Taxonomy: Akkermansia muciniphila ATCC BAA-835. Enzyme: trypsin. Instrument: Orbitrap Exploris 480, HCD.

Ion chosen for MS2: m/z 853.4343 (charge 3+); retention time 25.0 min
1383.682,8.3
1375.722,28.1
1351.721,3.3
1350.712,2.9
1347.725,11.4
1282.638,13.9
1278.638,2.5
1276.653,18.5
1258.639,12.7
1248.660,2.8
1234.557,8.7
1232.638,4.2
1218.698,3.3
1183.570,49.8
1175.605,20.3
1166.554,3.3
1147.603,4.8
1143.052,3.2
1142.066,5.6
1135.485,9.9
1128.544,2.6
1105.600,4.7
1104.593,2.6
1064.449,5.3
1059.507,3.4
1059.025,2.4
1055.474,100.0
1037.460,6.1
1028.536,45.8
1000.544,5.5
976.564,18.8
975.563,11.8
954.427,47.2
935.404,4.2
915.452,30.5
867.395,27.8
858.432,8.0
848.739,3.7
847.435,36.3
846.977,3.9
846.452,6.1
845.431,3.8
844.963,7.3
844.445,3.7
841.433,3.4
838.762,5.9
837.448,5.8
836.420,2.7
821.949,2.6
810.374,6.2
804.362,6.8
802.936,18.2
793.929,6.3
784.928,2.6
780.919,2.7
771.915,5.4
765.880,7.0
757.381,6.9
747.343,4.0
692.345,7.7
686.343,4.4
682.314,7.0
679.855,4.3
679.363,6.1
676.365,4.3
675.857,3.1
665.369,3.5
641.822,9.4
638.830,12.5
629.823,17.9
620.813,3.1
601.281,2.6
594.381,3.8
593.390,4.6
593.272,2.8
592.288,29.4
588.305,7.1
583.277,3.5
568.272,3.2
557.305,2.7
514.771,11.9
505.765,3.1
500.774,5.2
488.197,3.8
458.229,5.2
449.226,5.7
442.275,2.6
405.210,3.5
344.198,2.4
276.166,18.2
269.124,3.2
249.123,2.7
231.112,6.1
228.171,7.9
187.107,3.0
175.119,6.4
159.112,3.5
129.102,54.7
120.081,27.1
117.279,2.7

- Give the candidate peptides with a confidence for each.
  SVVRDEATGLFTVKTSGQNYETR
Estimated confidence: 99%

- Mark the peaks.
  175.119 -> y1+ | 276.166 -> y2+ | 405.210 -> y3+ | 568.272 -> y4+ | 682.314 -> y5+ | 810.374 -> y6+ | 867.395 -> y7+ | 954.427 -> y8+ | 1055.474 -> y9+ | 1183.570 -> y10+ | 592.288 -> y10++ | 1282.638 -> y11+ | 641.822 -> y11++ | 1383.682 -> y12+ | 692.345 -> y12++ | 765.880 -> y13++ | 187.107 -> b2+ | 442.275 -> b4+ | 557.305 -> b5+ | 686.343 -> b6+ | 757.381 -> b7+ | 858.432 -> b8+ | 915.452 -> b9+ | 458.229 -> b9++ | 1028.536 -> b10+ | 514.771 -> b10++ | 1175.605 -> b11+ | 588.305 -> b11++ | 1276.653 -> b12+ | 638.830 -> b12++ | 1375.722 -> b13+ | 802.936 -> b15++ | 846.452 -> b16++ | 1142.066 -> b21++ | 1037.460 -> y9-H2O+ | 583.277 -> y10-H2O++ | 1128.544 -> y20-NH3++ | 449.226 -> b9-H2O++ | 505.765 -> b10-H2O++ | 1258.639 -> b12-H2O+ | 629.823 -> b12-H2O++ | 679.363 -> b13-H2O++ | 679.855 -> b13-NH3++ | 793.929 -> b15-H2O++ | 837.448 -> b16-H2O++ | 159.112 -> a2+ | 1000.544 -> a10+ | 1147.603 -> a11+ | 1248.660 -> a12+ | 1347.725 -> a13+ | 847.435 -> precursor-H2O+++ | 228.171 -> internal VK | 231.112 -> internal FT-H2O | 249.123 -> internal FT | 120.081 -> immonium F

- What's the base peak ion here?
  The annotation at m/z 1055.474 is y9+, which stands for the last 9 residues (TSGQNYETR), charge 1+.

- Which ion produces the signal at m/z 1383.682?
  m/z 1383.682, ion y12+, the last 12 residues (TVKTSGQNYETR), charge 1+.

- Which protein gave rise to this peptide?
  Thioredoxin reductase (Amuc_1269, B2URK9), residues 83 to 105.